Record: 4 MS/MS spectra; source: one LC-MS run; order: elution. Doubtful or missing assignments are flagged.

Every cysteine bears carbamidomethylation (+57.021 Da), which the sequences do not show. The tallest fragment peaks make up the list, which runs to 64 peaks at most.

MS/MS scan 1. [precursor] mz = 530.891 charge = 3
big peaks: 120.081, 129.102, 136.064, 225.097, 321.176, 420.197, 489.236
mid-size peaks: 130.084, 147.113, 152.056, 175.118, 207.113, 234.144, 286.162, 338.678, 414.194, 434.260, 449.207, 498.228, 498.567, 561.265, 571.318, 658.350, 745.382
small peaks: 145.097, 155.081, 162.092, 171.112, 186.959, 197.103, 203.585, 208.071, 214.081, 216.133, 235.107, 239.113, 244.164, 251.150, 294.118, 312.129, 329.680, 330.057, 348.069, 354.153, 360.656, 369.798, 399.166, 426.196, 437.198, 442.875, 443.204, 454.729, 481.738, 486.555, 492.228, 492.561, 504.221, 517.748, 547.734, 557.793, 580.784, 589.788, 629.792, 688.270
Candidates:
* FSHSGS[Phospho]YSSHISSK, probability 0.95
Modified residues: phosphorylation on S6; Observed mass: 1589.651 Da
Fragment annotation: 120.081 imm. F, 129.102 y1-H2O, 130.084 y1-NH3, 147.113 y1, 197.103 internal-SH-CO, 207.113 a2, 216.133 y2-H2O, 225.097 internal-SH, 234.144 y2, 235.107 b2, 251.150 internal-HI, 286.162 y5^2, 294.118 internal-SHS-H2O, 312.129 internal-SHS, 321.176 y3, 329.680 y6^2, 354.153 b3-H2O, 434.260 y4, 454.729 y8^2, 489.236 y9-H3PO4^2, 498.228 precursor-H3PO4^3, 498.567 precursor-H3PO4^3 13C, 517.748 y10-H3PO4^2, 561.265 y11-H3PO4^2, 571.318 y5, 629.792 y12-H3PO4^2, 658.350 y6, 745.382 y7

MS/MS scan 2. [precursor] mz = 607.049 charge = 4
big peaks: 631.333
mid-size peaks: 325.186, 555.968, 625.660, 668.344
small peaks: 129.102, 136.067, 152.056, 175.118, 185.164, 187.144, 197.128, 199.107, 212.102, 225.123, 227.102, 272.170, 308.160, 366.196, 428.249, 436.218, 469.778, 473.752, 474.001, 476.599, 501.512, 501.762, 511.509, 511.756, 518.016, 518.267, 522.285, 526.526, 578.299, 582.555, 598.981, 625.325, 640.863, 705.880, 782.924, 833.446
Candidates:
* [Gln->pyro-Glu]-QLT[Phospho]QPETHFGREPAAAISRPR, probability 0.98
Modified residues: cyclisation to pyroglutamate on the N-terminus and phosphorylation on T3; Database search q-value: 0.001; Observed mass: 2424.167 Da
Fragment annotation: 175.118 y1, 197.128 a2, 199.107 internal-PE-CO, 225.123 b2, 227.102 internal-PE, 272.170 y2, 308.160 b3-H3PO4, 436.218 b4-H3PO4, 469.778 y9^2, 476.599 y13^3, 522.285 y14^3, 555.968 y15^3, 582.555 precursor-H3PO4^4, 598.981 y16^3, 631.333 y17^3, 640.863 y12^2, 705.880 y13-NH3^2, 782.924 y14^2, 833.446 y15^2

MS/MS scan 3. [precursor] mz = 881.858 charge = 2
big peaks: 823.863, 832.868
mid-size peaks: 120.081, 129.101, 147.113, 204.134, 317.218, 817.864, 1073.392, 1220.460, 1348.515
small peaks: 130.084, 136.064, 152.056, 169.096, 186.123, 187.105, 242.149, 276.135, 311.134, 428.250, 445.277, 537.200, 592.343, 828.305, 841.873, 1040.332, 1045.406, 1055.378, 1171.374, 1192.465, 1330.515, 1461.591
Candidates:
* [Gln->pyro-Glu]-QSSS[Phospho]SRDDNMFQIGK, probability 0.30
* [Gln->pyro-Glu]-QS[Phospho]SSSRDDNMFQIGK, probability 0.25
* [Gln->pyro-Glu]-QSSSS[Phospho]RDDNMFQIGK, probability 0.25
* [Gln->pyro-Glu]-QSS[Phospho]SSRDDNMFQIGK, probability 0.20
Too few site-determining ions to place the modification firmly.
Observed mass: 1761.701 Da
Fragment annotation, assuming the first: 120.081 imm. F, 129.101 y1-H2O, 130.084 y1-NH3, 147.113 y1, 186.123 y2-H2O, 187.105 y2-NH3, 204.134 y2, 242.149 internal-QI, 276.135 internal-FQ, 317.218 y3, 428.250 y4-NH3, 445.277 y4, 537.200 b10-H3PO4^2, 592.343 y5, 828.305 b8-H3PO4, 832.868 precursor-H3PO4^2, 1040.332 b9, 1073.392 b10-H3PO4, 1171.374 b10, 1220.460 b11-H3PO4, 1348.515 b12-H3PO4, 1461.591 b13-H3PO4

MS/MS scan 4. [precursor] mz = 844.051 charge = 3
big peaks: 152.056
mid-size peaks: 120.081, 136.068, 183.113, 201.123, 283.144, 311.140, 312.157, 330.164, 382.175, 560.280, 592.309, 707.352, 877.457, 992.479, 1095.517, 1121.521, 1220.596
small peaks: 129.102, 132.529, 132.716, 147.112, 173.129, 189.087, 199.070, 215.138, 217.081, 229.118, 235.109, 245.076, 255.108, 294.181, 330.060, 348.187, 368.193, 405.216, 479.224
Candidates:
* ISELGSQLS[Phospho]DEAVEDGLFHEFK, probability 0.45
* ISELGS[Phospho]QLSDEAVEDGLFHEFK, probability 0.40
Too few site-determining ions to place the modification firmly.
Observed mass: 2529.131 Da
Fragment annotation, assuming the first: 120.081 imm. F, 129.102 y1-H2O, 147.112 y1, 173.129 a2, 183.113 b2-H2O, 189.087 internal-SE-CO, 199.070 internal-SE-H2O, 201.123 b2, 217.081 internal-SE, 229.118 internal-VE, 245.076 internal-DE, 294.181 y2, 312.157 b3-H2O, 330.164 b3, 405.216 y3-H2O, 560.280 y4, 707.352 y5, 877.457 y7, 992.479 y8, 1121.521 y9, 1220.596 y10

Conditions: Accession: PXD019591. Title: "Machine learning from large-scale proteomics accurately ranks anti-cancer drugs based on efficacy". Species sampled: Homo sapiens. Experimental condition: material: cancer cell line. Digestion protease: trypsin. The data come from Q Exactive Plus.